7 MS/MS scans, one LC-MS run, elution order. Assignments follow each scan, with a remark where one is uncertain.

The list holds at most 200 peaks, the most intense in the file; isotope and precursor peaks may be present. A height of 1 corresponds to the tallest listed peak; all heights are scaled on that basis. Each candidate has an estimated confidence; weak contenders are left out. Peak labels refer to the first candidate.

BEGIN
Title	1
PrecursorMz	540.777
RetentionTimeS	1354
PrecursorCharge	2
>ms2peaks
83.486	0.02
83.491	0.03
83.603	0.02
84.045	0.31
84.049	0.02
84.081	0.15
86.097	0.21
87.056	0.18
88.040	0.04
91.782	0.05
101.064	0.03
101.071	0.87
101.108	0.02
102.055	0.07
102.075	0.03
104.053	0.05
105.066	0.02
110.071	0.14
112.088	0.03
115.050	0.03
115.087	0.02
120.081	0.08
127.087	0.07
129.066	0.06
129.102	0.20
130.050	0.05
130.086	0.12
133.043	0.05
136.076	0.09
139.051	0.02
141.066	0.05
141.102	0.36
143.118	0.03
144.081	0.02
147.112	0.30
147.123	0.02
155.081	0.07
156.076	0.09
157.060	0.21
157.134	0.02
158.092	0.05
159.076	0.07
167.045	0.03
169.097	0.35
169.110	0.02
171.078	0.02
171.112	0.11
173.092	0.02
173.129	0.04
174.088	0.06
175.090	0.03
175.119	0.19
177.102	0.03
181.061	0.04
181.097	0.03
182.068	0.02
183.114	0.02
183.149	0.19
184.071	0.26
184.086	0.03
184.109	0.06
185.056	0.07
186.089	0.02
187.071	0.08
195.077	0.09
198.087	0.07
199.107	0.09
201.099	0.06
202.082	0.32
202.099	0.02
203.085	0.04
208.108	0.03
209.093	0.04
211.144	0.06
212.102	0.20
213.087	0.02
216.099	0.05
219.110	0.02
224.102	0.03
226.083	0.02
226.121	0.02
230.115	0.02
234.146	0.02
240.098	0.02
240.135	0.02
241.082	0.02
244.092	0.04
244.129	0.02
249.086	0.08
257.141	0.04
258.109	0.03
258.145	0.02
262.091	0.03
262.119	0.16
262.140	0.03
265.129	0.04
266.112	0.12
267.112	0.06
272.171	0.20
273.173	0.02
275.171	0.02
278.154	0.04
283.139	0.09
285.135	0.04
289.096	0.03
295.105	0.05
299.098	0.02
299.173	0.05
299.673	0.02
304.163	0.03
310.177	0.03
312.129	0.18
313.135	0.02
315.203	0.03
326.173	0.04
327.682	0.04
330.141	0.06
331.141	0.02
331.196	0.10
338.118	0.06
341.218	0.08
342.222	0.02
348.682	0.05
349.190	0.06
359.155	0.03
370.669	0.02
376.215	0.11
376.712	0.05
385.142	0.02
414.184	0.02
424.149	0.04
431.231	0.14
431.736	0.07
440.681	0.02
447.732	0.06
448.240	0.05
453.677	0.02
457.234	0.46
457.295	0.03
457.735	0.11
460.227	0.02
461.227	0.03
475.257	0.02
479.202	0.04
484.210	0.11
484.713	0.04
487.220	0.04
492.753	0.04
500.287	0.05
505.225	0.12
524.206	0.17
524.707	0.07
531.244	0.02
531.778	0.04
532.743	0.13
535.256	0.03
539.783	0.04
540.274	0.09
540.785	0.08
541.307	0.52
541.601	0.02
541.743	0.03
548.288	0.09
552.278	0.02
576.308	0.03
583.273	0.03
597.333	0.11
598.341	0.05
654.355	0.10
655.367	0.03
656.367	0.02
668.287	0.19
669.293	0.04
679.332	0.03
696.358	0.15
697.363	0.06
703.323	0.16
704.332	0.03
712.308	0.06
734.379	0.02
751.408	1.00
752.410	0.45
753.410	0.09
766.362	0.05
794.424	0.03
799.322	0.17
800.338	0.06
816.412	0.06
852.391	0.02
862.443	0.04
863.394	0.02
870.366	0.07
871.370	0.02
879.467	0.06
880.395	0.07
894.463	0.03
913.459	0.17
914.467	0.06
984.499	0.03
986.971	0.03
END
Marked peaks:
  175.119 y1+
  304.163 y2+
  500.287 y4+
  597.333 y5+
  299.173 y5++
  654.355 y6+
  327.682 y6++
  751.408 y7+
  879.467 y8+
  115.050 b1+
  202.082 b2+
  330.141 b3+
  484.210 b5+
  158.092 y1-NH3+
  734.379 y7-NH3+
  862.443 y8-NH3+
  431.231 y8-H2O++
  184.071 b2-H2O+
  312.129 b3-H2O+
  87.056 a1+
  174.088 a2+
  283.139 int QPG
  326.173 int PVE
  84.045 imm E-H2O
  101.071 imm Q
  102.055 imm E
  112.088 imm R-NH3
  102.075 imm Q 13C
  203.085 b2+ 13C
  299.673 y5++ 13C
  313.135 b3-H2O+ 13C
  331.141 b3+ 13C
  431.736 y8-H2O++ 13C
  598.341 y5+ 13C
  752.410 y7+ 13C
  753.410 y7+ 13C2
Putative peptide: (cam)-GSQPGPPVER 0.65
Neutral mass: 1079.539 Da

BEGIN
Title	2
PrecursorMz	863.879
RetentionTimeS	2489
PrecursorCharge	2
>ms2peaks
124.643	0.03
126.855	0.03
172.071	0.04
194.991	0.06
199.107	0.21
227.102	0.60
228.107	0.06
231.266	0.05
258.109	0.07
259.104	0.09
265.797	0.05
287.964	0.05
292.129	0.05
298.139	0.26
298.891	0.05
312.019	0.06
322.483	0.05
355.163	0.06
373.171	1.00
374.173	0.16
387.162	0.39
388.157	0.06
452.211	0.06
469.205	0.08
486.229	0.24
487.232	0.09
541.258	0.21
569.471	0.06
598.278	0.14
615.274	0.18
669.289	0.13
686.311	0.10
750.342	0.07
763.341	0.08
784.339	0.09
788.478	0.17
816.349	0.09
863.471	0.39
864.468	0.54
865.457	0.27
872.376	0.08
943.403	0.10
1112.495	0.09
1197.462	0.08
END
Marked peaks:
  373.171 y4+
  541.258 y6+
  598.278 y7+
  784.339 y9+
  1112.495 y13+
  259.104 b2+
  387.162 b3+
  486.229 b4+
  615.274 b5+
  686.311 b6+
  872.376 b8+
  943.403 b9+
  258.109 y3-H2O+
  355.163 y4-H2O+
  469.205 b4-NH3+
  669.289 b6-NH3+
  199.107 int PE-CO
  227.102 int PE
  298.139 int APE
  228.107 int PE 13C
  374.173 y4+ 13C
  487.232 b4+ 13C
Putative peptide: (cam)-SNQVEAEGADAGPAPEAG 0.70
Neutral mass: 1725.743 Da

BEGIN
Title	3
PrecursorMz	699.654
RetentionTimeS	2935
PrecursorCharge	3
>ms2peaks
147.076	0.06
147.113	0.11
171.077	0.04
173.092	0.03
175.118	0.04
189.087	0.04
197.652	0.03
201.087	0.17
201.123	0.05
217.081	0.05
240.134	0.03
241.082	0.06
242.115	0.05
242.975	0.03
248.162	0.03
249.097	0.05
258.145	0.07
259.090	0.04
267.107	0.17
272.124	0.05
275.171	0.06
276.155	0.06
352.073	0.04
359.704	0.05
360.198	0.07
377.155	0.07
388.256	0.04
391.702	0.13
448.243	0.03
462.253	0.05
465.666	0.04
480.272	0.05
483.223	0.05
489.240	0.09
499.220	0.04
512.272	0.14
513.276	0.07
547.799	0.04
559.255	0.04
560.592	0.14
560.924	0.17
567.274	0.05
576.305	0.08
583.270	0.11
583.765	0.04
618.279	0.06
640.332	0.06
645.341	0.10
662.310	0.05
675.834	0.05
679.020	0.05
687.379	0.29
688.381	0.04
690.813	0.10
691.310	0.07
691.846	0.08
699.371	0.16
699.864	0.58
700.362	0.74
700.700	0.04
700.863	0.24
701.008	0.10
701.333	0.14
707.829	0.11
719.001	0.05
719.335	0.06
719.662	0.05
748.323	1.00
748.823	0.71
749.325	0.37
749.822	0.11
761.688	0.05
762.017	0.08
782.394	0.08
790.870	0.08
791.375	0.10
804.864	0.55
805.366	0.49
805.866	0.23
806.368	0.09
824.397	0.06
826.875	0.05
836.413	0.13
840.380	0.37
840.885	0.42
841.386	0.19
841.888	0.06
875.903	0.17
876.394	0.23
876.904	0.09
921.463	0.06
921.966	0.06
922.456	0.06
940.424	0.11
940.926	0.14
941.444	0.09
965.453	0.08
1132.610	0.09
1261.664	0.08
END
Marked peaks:
  147.076 y2+
  836.413 b7+
  965.453 b8+
  483.223 b8++
  583.270 b10++
  662.310 b12++
  690.813 b13++
  748.323 b14++
  804.864 b15++
  840.380 b16++
  875.903 b17++
  940.424 b18++
  272.124 int AAE
  691.310 b13++ 13C
  748.823 b14++ 13C
  749.325 b14++ 13C2
  749.822 b14++ 13C3
  805.366 b15++ 13C
  805.866 b15++ 13C2
  806.368 b15++ 13C3
  840.885 b16++ 13C
  841.386 b16++ 13C2
  841.888 b16++ 13C3
  940.926 b18++ 13C
Putative peptide: RLQN(deam)GEHEEAGTGDLAAEAAG 0.95
PTMs: deamidation on N4; Calculated monoisotopic mass: 2095.9407 Da; Neutral mass: 2095.940 Da

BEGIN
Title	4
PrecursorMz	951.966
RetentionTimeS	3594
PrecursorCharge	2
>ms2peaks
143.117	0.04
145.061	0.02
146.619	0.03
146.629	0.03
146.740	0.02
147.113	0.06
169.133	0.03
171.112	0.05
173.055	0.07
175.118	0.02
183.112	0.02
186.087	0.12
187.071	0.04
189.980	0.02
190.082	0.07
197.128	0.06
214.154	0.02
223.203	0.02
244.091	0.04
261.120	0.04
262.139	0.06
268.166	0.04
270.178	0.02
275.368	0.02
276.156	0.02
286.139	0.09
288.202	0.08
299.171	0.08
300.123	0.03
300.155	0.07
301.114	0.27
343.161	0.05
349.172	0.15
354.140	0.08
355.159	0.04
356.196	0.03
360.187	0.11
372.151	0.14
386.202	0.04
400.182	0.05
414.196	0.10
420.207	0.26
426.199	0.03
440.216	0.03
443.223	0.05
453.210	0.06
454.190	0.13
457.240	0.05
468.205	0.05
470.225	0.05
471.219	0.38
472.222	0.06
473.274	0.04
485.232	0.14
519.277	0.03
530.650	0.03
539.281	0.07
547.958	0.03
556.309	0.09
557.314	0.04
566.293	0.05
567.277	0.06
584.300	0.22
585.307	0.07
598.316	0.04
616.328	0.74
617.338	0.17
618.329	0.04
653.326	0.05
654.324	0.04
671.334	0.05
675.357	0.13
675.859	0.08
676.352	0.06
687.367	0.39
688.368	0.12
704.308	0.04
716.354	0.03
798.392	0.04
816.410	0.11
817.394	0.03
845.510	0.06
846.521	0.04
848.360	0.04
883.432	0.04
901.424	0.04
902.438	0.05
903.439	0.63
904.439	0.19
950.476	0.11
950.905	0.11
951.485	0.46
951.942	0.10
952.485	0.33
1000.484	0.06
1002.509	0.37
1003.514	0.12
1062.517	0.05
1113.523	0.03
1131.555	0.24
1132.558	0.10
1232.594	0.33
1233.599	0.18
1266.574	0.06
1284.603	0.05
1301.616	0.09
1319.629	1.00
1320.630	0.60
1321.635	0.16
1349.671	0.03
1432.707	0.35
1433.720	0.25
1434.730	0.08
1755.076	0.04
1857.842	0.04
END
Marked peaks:
  147.113 y1+
  262.139 y2+
  349.172 y3+
  420.207 y4+
  519.277 y5+
  616.328 y6+
  687.367 y7+
  816.410 y8+
  903.439 y9+
  1002.509 y10+
  1131.555 y11+
  1232.594 y12+
  1319.629 y13+
  1432.707 y14+
  902.438 y18++
  171.112 b2+
  286.139 b3+
  343.161 b4+
  471.219 b5+
  584.300 b6+
  671.334 b7+
  901.424 b9+
  1000.484 b10+
  598.316 y6-H2O+
  798.392 y8-H2O+
  443.223 y9-H2O++
  1301.616 y13-H2O+
  453.210 b5-H2O+
  454.190 b5-NH3+
  566.293 b6-H2O+
  567.277 b6-NH3+
  653.326 b7-H2O+
  143.117 a2+
  556.309 a6+
  145.061 int DG-CO
  169.133 int PV-CO
  173.055 int DG
  186.087 int GQ
  187.071 int AD
  197.128 int PV
  244.091 int ADG
  268.166 int APV
  299.171 int GQI
  301.114 int DGQ
  372.151 int ADGQ
  386.202 int GQIS
  414.196 int DGQI
  470.225 int PVASD
  472.222 b5+ 13C
  557.314 a6+ 13C
  585.307 b6+ 13C
  654.324 b7-H2O+ 13C
  688.368 y7+ 13C
  904.439 y9+ 13C
  1003.514 y10+ 13C
  1132.558 y11+ 13C
  1233.599 y12+ 13C
  1320.630 y13+ 13C
  1321.635 y13+ 13C2
  1433.720 y14+ 13C
  1434.730 y14+ 13C2
Putative peptide: VADGQISTEVSEAPVASDK 0.99
PTMs: none; Calculated monoisotopic mass: 1901.9218 Da; Neutral mass: 1901.917 Da

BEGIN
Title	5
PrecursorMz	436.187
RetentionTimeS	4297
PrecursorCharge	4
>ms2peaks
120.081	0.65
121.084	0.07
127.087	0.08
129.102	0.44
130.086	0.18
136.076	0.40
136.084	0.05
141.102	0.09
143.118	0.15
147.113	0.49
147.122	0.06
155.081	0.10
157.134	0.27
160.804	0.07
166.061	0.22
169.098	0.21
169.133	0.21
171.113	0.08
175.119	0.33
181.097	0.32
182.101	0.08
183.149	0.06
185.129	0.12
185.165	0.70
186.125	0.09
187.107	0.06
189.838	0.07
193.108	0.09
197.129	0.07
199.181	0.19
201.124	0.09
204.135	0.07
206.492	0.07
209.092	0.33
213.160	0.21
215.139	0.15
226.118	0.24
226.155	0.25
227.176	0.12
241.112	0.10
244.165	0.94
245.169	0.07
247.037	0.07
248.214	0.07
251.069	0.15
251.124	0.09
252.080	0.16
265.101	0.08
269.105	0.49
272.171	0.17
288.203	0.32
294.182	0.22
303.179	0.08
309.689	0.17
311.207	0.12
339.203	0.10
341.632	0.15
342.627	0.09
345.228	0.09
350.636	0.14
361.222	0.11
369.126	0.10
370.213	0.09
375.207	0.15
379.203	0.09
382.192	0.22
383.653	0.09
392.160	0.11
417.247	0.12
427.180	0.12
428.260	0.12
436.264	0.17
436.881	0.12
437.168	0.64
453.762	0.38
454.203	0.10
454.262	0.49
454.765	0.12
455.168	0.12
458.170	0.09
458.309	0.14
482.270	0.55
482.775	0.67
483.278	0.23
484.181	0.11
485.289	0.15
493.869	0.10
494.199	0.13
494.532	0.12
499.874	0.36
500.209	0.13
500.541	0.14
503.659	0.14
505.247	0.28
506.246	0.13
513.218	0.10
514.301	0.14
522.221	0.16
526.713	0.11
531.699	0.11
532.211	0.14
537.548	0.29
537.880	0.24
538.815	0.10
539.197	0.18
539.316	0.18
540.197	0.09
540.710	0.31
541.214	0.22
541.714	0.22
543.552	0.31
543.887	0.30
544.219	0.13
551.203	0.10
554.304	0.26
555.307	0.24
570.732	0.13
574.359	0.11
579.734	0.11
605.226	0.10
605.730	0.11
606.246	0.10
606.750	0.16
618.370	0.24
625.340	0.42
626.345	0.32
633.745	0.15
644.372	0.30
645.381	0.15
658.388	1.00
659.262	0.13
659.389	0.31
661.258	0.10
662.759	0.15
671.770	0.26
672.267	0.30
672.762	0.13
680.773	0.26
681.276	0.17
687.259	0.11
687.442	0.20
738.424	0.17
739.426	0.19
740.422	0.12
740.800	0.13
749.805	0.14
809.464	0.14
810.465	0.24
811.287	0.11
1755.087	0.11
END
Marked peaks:
  147.113 y1+
  244.165 y2+
  375.207 y3+
  350.636 y6++
  522.221 y9++
  579.734 y10++
  680.773 y12++
  499.874 y13+++
  543.552 y14+++
  382.192 b3+
  605.226 b10++
  633.745 b11++
  129.102 y1-H2O+
  130.086 y1-NH3+
  226.155 y2-H2O+
  341.632 y6-H2O++
  811.287 y7-H2O+
  513.218 y9-H2O++
  570.732 y10-H2O++
  606.246 y11-H2O++
  606.750 y11-NH3++
  671.770 y12-H2O++
  672.267 y12-NH3++
  740.800 y13-NH3++
  455.168 int HMAD
  245.169 y2+ 13C
  500.209 y13+++ 13C
  500.541 y13+++ 13C2
  543.887 y14+++ 13C
  544.219 y14+++ 13C2
  605.730 b10++ 13C
  681.276 y12++ 13C
Putative peptide: LMHMADTIEEGTMPK, carrying a calcium ion in place of two protons (+37.947 Da) at an undetermined site 0.90
Neutral mass: 1740.719 Da

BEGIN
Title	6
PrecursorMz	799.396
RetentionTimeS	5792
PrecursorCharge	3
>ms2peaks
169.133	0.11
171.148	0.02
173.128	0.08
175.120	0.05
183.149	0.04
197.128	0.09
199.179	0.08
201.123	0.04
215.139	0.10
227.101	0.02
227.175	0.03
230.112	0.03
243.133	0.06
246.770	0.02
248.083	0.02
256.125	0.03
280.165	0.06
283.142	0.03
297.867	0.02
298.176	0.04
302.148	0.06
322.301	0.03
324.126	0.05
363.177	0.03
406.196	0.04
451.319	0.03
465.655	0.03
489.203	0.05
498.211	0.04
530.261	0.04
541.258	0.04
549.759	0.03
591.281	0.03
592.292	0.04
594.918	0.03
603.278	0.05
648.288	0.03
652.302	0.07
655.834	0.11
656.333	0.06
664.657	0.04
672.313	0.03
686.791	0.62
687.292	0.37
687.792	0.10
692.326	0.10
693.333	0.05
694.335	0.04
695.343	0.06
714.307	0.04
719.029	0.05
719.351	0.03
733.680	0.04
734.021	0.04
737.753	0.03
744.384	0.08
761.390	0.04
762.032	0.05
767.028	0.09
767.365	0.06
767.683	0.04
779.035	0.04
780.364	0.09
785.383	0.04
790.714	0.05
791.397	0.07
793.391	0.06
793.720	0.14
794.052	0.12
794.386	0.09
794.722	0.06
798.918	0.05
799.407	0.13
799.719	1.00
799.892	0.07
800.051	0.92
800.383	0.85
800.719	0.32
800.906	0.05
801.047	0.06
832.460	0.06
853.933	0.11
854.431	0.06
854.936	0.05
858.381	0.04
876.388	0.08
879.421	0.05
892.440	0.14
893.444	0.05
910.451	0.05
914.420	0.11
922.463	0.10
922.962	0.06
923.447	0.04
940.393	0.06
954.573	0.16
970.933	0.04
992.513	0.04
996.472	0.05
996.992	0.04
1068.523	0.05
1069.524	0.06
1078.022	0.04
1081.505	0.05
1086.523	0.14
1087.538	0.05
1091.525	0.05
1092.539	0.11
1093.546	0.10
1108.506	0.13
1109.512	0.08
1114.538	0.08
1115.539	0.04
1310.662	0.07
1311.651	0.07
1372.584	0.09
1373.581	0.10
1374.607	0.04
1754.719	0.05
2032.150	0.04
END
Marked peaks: none made
Putative peptide: none found
Neutral mass: 2395.166 Da

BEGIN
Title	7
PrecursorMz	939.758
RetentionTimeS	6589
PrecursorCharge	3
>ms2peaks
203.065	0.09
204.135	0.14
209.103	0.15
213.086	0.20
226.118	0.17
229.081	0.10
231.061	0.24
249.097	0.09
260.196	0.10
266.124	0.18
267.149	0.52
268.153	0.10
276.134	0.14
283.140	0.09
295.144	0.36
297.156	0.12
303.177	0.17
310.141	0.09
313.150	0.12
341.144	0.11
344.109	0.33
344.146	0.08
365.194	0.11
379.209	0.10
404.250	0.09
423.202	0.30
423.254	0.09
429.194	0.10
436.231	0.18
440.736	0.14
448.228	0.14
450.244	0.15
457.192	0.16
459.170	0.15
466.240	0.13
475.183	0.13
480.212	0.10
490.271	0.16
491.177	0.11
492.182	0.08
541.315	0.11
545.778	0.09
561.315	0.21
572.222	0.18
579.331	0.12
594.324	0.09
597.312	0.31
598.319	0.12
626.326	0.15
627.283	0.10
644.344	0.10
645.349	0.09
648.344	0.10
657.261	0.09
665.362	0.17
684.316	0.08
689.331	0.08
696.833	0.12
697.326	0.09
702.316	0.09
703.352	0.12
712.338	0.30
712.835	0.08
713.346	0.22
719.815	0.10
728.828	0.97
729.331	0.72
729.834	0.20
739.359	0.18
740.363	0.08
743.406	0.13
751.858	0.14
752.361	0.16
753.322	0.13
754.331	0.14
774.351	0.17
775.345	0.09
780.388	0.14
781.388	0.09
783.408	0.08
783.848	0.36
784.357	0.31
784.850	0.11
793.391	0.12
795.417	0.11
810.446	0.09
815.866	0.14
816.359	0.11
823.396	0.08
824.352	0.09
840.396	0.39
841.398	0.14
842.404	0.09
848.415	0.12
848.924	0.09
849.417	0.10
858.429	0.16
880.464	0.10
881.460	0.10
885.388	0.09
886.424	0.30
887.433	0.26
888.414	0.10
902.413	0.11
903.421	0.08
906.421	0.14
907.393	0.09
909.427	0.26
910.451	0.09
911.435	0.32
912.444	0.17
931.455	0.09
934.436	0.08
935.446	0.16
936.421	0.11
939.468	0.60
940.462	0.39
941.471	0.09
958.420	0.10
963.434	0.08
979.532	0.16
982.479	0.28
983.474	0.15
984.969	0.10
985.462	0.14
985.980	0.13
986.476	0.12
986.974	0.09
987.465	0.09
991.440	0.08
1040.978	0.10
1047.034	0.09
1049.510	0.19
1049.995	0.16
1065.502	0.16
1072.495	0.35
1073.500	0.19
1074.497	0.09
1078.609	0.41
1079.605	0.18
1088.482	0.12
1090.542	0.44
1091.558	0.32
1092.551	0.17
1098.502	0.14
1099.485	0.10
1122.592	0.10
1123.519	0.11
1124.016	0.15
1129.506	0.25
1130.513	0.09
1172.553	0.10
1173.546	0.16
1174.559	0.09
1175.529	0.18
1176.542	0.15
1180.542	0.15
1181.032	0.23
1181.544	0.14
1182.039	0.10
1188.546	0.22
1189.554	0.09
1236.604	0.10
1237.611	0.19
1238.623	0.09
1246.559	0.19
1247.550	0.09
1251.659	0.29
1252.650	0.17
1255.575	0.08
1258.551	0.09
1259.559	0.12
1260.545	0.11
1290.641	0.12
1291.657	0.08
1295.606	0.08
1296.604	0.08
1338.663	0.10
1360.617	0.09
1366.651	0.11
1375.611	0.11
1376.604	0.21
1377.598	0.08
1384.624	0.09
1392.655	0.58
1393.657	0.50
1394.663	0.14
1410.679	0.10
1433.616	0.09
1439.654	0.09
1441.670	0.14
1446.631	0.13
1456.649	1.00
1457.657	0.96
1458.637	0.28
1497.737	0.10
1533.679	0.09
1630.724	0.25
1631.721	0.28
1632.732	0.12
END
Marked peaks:
  260.196 y2+
  423.254 y3+
  594.324 y5+
  665.362 y6+
  780.388 y7+
  909.427 y8+
  1072.495 y9+
  1173.546 y10+
  1384.624 y12+
  1441.670 y13+
  266.124 b2+
  379.209 b3+
  466.240 b4+
  579.331 b5+
  739.359 b6+
  886.424 b7+
  1098.502 b9+
  1376.604 b11+
  1433.616 b12+
  648.344 y6-NH3+
  1366.651 y12-H2O+
  684.316 y12-NH3++
  712.338 y13-H2O++
  448.228 b4-H2O+
  561.315 b5-H2O+
  858.429 a7+
  712.835 y13-H2O++ 13C
  740.363 b6+ 13C
  781.388 y7+ 13C
  887.433 b7+ 13C
  1073.500 y9+ 13C
  1074.497 y9+ 13C2
  1174.559 y10+ 13C
  1377.598 b11+ 13C
Putative peptide: (cam)-AHLSIC(cam)FPDYDGPNTYEDAGNYIK 0.45 or AH(cam)LSIC(cam)FPDYDGPNTYEDAGNYIK 0.25
These differ only in where the modification sits.
Neutral mass: 2816.252 Da

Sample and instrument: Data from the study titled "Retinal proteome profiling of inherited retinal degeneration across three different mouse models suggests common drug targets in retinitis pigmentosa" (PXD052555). The sample was obtained from Mus musculus. Experimental condition: material: retina; genotype: wild type; health: healthy; time: postnatal day 38; setting: dark rearing to postnatal day 28, then cyclic light rearing for 9 days; sex: female. Enzyme: trypsin. Instrument: Q Exactive, HCD.